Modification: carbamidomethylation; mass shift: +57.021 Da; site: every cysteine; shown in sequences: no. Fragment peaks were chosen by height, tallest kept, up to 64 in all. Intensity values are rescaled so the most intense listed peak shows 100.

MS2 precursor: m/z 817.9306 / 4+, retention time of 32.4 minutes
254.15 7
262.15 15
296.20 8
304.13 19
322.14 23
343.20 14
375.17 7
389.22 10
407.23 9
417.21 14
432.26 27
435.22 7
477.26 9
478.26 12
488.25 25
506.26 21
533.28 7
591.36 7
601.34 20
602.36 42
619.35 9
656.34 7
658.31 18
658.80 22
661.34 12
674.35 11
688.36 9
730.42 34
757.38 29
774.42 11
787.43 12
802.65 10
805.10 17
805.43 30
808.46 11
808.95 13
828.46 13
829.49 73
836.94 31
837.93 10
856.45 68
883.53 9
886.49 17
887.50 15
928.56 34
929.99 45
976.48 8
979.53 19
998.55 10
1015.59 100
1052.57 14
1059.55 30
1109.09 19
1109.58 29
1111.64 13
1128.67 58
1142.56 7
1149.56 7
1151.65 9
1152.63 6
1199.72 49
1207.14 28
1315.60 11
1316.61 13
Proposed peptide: RVEEVSGVPVVCVSVGADRGETVLLQNPFR
Estimated probability: 90%
Close rivals: none in contention
Formula: C141H234N42O45S
Calculated monoisotopic mass: 3267.7034 Da
Bonds covered: 13 of 29
From protein: Adenylosuccinate synthetase (purA, Q1D936)
Organism: Myxococcus xanthus
Precursor neutral mass: 3267.693 Da
Residues whose order the peaks leave open: R1-G7, G16-V23, N27-R30
Assignments: 254.15: internal-GVP, 296.20: internal-VPV, 343.20: internal-VSGV, 477.26: b9²⁺, 533.28: y4, 656.34: b12²⁺, 661.34: y5, 757.38: b7, 774.42: y6, 805.10: y22³⁺, 805.43: y22³⁺+i, 828.46: a8, 836.94: y15²⁺, 856.45: b8, 886.49: y16²⁺, 887.50: y7, 929.99: y17²⁺, 979.53: y18²⁺, 1052.57: b10, 1059.55: y19²⁺, 1109.09: y20²⁺, 1151.65: b11, 1207.14: y22²⁺
Apparently also in the isolation window: YGTIALSVVQGIGISR [z=2] - 262.15: y2, 322.14: b3, 432.26: y4, 435.22: b4, 506.26: b5, 602.36: y6, 619.35: b6, 730.42: y7, 829.49: y8, 928.56: y9, 1015.59: y10, 1128.67: y11

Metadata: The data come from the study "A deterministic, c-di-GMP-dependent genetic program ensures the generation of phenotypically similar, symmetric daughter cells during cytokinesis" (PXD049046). This sample is of Myxococcus xanthus origin. For digestion, trypsin was used. Spectra were acquired by HCD fragmentation; the instrument was Orbitrap Exploris 480.